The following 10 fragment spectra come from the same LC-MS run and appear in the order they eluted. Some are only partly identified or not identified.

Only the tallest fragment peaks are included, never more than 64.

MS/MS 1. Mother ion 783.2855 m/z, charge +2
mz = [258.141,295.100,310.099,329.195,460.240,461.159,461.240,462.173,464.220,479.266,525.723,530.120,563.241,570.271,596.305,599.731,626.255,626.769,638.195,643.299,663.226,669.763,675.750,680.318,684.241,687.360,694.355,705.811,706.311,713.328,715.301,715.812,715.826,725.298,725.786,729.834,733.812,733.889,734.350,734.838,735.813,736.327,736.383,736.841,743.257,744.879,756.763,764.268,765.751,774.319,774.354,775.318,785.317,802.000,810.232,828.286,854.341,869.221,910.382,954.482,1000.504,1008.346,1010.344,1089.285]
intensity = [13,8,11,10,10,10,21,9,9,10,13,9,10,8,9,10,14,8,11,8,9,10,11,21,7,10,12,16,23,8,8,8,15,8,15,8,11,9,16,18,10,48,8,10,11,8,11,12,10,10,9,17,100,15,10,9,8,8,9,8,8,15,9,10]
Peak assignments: y2-H2O (258.141), y4 (460.240), y12-H3PO4++ (626.255), y13-H3PO4++ (669.763), y6 (680.318), b8-NH3 (869.221), b10-H3PO4 (1008.346), b10-NH3 (1089.285)
Peptide call: ESENS(ph)GDSGYPSEK (likely, 65%) or ESENSGDS(ph)GYPSEK (unlikely, 15%) or ES(ph)ENSGDSGYPSEK (unlikely, 5%)
The peaks do not settle the modification site.

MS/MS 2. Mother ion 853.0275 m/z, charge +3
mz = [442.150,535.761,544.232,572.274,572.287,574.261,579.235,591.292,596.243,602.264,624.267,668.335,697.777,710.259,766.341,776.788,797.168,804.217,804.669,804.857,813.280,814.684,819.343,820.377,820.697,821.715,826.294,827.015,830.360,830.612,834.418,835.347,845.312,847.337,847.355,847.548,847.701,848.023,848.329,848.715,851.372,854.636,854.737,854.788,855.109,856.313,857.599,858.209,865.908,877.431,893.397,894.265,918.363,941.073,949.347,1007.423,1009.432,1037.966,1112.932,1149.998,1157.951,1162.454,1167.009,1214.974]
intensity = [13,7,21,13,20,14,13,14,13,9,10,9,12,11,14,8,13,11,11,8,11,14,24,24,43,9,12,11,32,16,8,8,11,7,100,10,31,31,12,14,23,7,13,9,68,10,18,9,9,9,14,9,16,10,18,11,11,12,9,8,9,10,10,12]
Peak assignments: b5 (544.232), y6-H2O (572.287), b11-H3PO4++ (579.235), b14++ (776.788), y16-NH3++ (804.857), precursor-H3PO4+++ (820.377), b8 (845.312), precursor-NH3+++ (847.355), b17-H2O++ (918.363), y20++ (1007.423), b22++ (1112.932), b23++ (1162.454), y24++ (1214.974)
Peptide call: KDQGDGEDSRS(ph)PEAATEGGAGEVSK (likely, 75%) or KDQGDGEDS(ph)RSPEAATEGGAGEVSK (unlikely, 10%)
The peaks do not settle the modification site.

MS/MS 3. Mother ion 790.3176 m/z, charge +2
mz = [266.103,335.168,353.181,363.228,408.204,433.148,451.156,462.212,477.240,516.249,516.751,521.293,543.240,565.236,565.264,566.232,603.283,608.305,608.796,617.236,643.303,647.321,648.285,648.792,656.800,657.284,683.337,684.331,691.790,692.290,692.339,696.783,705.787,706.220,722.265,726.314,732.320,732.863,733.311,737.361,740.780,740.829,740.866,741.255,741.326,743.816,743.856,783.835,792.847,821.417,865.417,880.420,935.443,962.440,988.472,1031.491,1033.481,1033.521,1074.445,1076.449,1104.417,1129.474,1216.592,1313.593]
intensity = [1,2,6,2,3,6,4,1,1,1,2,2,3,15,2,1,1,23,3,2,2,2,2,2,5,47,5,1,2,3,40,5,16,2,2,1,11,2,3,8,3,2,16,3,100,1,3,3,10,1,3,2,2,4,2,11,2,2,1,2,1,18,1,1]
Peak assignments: b4-H3PO4 (353.181), y4 (408.204), b4-H2O (433.148), b4 (451.156), y10-H3PO4++ (516.249), y5 (521.293), y10++ (565.236), y12-H3PO4++ (608.305), b6-H3PO4 (617.236), y12-H2O++ (648.285), y12-H2O++ M+1 (648.792), y12++ (657.284), y13-H3PO4++ (691.790), y13-H3PO4++ M+1 (692.290), PS(ph)QESL internal (722.265), y7 (737.361), y13++ (740.780), precursor-H3PO4++ (741.326), y8 (865.417), y10-H3PO4 (1031.491), b10-H3PO4 (1074.445), y10 (1129.474)
Peptide call: VS(ph)PSPS(ph)QESLSSSK (confident, 98%)
PTMs: phosphorylation on S2 and phosphorylation on S6
Monoisotopic mass: 1578.6216 Da
Precursor error: -0.6 ppm

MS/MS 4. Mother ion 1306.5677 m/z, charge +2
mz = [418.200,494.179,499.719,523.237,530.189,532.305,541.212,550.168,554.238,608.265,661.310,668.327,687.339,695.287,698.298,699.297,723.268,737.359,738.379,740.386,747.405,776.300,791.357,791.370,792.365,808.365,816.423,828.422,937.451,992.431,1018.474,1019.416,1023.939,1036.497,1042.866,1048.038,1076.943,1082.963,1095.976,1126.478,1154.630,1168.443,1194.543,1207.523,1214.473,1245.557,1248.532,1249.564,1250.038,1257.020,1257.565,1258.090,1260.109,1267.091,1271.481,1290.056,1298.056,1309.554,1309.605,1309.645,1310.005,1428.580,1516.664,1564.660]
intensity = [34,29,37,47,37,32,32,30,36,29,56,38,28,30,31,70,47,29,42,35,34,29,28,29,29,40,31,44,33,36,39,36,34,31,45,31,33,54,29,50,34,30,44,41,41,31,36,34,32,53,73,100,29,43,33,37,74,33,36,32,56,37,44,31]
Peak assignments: y3 (418.200), b4 (523.237), y5 (661.310), b7-H3PO4 (738.379), y8 (992.431), b11-NH3 (1245.557), y21++ (1250.038), precursor-H3PO4++ (1257.565), precursor-NH3++ (1298.056)
Peptide call: IKNS(ph)PSEAQNLDENTTEGWENR (possible, 60%) or IKNSPS(ph)EAQNLDENTTEGWENR (unlikely, 20%)
The peaks do not settle the modification site.

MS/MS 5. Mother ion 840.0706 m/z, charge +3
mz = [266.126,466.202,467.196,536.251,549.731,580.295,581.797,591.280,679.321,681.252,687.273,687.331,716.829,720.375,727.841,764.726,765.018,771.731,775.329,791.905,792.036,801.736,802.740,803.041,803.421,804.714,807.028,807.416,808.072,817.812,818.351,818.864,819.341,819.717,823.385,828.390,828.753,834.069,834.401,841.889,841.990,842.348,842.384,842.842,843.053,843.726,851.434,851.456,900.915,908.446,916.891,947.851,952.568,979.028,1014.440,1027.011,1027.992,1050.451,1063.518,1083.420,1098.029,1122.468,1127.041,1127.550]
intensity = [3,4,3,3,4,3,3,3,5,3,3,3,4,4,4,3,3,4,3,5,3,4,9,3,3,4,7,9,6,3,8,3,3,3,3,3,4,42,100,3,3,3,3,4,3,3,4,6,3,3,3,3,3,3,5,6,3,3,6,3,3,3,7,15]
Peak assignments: b2 (266.126), b4 (466.202), b12++ (687.331), y7-H3PO4 (720.375), b14-NH3++ (791.905), precursor-H3PO4+++ (807.416), y7 (818.351), precursor-H2O+++ (834.069), precursor-NH3+++ (834.401), y18++ (1027.011), y20++ (1127.041), y10-H2O (1127.550)
Peptide call: QHEAPSNRPLNELLTPQGPS(ph)PR (possible, 60%)

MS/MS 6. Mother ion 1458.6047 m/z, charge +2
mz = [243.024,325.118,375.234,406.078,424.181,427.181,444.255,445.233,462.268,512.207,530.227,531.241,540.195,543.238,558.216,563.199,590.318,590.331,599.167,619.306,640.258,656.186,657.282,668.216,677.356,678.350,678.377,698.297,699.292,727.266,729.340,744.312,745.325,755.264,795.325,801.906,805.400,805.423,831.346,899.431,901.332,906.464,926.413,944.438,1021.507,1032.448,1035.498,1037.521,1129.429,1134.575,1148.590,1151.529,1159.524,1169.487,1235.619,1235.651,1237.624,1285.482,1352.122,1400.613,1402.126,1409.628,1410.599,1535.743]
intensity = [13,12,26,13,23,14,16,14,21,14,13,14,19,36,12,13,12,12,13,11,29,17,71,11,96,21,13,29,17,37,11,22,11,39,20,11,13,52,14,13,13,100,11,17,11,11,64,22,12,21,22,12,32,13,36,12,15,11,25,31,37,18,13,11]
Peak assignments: y3 (375.234), y4-H2O (444.255), y4-NH3 (445.233), y4 (462.268), b6-H3PO4 (558.216), y5 (590.331), b5 (599.167), b6 (656.186), b7-H3PO4 (657.282), y6 (677.356), a7 (727.266), b8-H3PO4 (744.312), b7 (755.264), y7 (805.423), b9-H3PO4 (831.346), y8 (906.464), b10-H3PO4 (944.438), y9 (1035.498), b11 (1129.429), y10 (1148.590), y22++ (1159.524), y11 (1235.619), b13-H3PO4 (1285.482), precursor-H3PO4++ (1409.628)
Peptide call: S(ph)QSSEGVSSLSSS(ph)PSNSLETQSQSLSR (possible, 45%) or S(ph)QSSEGVSSLSS(ph)SPSNSLETQSQSLSR (unlikely, 20%) or SQS(ph)SEGVSSLSSS(ph)PSNSLETQSQSLSR (unlikely, 5%) or S(ph)QSSEGVSSLSSSPS(ph)NSLETQSQSLSR (unlikely, 5%)
The peaks do not settle the modification site.

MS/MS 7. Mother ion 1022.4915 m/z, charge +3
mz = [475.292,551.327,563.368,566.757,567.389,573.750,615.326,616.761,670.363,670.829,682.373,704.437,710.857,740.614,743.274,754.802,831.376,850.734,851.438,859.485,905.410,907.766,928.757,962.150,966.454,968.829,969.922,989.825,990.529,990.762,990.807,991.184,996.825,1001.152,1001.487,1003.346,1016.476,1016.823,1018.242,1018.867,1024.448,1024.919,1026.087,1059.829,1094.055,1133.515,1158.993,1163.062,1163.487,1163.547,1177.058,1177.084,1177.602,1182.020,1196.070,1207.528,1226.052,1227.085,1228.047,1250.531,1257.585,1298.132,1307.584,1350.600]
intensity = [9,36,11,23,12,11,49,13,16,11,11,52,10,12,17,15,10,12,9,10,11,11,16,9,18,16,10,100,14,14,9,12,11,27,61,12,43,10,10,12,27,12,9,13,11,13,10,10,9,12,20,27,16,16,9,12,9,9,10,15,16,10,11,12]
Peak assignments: y5-CH4SO (551.327), y9++ (566.757), b6 (567.389), y5 (615.326), b7 (704.437), y14++ (831.376), b17-H2O++ (851.438), precursor-H3PO4+++ (989.825), precursor-CH4SO+++ (1001.152), precursor-CH4SO+++ M+1 (1001.487), precursor-H2O+++ (1016.476), precursor-NH3+++ (1016.823), b23-H3PO4++ (1177.084), b23++ (1226.052), y23-H3PO4++ (1257.585)
Peptide call: LGIAVIHGEAQDAESDLVDGRHS(ph)PPM(ox)VR (possible, 55%)

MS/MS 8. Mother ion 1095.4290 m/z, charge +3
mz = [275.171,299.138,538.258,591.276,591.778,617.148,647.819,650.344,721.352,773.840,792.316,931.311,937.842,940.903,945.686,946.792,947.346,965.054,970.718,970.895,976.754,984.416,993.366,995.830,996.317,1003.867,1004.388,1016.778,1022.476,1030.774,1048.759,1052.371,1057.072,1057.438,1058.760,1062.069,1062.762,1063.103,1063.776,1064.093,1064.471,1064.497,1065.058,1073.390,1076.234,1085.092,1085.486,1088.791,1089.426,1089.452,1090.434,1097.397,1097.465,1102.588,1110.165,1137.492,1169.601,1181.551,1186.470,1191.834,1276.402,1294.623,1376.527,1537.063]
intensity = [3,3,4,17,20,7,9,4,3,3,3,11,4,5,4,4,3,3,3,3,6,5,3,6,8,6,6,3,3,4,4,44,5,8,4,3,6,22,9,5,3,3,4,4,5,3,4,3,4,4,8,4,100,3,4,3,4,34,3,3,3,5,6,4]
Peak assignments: y2 (275.171), y10++ (591.276), y10++ M+1 (591.778), y11++ (647.819), y5 (650.344), b16++ (931.311), y18-H3PO4++ (984.416), b17++ (995.830), b18++ (1052.371), precursor-H3PO4+++ (1062.762), precursor-H3PO4+++ M+1 (1063.103), b9-NH3 (1073.390), precursor-H2O+++ (1089.426), y10 (1181.551), y11 (1294.623)
Peptide call: VLS(ph)GNC(cam)NHQEGTSS(ph)DDELPSAEM(ox)IDFQK (unlikely, 30%) or VLS(ph)GNC(cam)NHQEGTS(ph)SDDELPSAEM(ox)IDFQK (unlikely, 25%) or VLS(ph)GNC(cam)NHQEGT(ph)SSDDELPSAEM(ox)IDFQK (unlikely, 15%) or VLSGNC(cam)NHQEGTS(ph)S(ph)DDELPSAEM(ox)IDFQK (unlikely, 10%)
The peaks do not settle the modification site.

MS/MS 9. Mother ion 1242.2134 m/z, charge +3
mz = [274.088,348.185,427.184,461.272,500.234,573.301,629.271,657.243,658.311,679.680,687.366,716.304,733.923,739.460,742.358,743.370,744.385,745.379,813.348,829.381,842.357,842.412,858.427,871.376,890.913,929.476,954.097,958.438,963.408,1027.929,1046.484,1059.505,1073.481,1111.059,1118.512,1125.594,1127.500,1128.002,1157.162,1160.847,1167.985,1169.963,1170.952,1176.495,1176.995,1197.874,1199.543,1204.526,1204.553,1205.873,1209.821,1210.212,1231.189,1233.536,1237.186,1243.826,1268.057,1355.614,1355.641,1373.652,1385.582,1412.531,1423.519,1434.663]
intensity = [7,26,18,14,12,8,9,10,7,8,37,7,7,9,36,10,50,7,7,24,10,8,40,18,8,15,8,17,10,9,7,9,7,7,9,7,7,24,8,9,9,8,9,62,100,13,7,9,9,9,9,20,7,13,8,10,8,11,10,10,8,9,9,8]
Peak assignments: y4 (348.185), PAEE internal (427.184), y5 (461.272), b4 (500.234), b5 (629.271), y7 (687.366), b6 (742.358), y8 (744.385), b7 (829.381), y16++ (842.357), y9 (858.427), y10 (929.476), b8 (958.438), y19++ (963.408), y20++ (1027.929), y23-H3PO4++ (1127.500), y23-NH3++ (1167.985), y23++ (1176.495), y23++ M+1 (1176.995), y25-NH3++ (1268.057), b12-H2O (1355.641), b12 (1373.652)
Peptide call: IEEQELSENTSLPAEEANGSLS(ph)EEEANGPELGSGK (possible, 60%) or IEEQELSENTSLPAEEANGS(ph)LSEEEANGPELGSGK (unlikely, 30%)
The peaks do not settle the modification site.

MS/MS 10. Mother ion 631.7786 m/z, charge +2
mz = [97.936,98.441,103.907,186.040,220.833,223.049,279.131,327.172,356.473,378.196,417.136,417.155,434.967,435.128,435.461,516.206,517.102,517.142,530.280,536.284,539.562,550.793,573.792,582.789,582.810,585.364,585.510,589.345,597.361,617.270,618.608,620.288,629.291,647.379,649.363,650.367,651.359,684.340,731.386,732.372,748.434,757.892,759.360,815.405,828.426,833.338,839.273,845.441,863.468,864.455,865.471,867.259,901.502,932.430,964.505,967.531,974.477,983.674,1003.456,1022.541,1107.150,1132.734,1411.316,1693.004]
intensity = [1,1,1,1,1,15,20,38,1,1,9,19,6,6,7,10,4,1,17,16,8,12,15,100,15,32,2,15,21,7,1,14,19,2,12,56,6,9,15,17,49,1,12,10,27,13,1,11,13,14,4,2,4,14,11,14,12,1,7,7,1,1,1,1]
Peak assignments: b4-H3PO4 (417.136), b5-H3PO4 (516.206), y4 (536.284), precursor-H3PO4++ (582.789), y5-CH4SO (585.364), b6-H3PO4 (629.291), y5 (649.363), y6 (748.434), y7-H2O (845.441), y7 (863.468), y8 (964.505)
Peptide call: S(ph)MTDVLTM(ox)LR (confident, 99%)
PTMs: phosphorylation on S1 and oxidation on M8
Monoisotopic mass: 1261.5448 Da
Precursor error: -1.7 ppm

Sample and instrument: Sample source (organism): Homo sapiens. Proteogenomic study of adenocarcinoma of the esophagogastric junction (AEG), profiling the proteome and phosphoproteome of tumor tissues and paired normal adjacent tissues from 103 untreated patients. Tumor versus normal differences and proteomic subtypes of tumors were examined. The sample was digested using trypsin. Spectra from autoflex.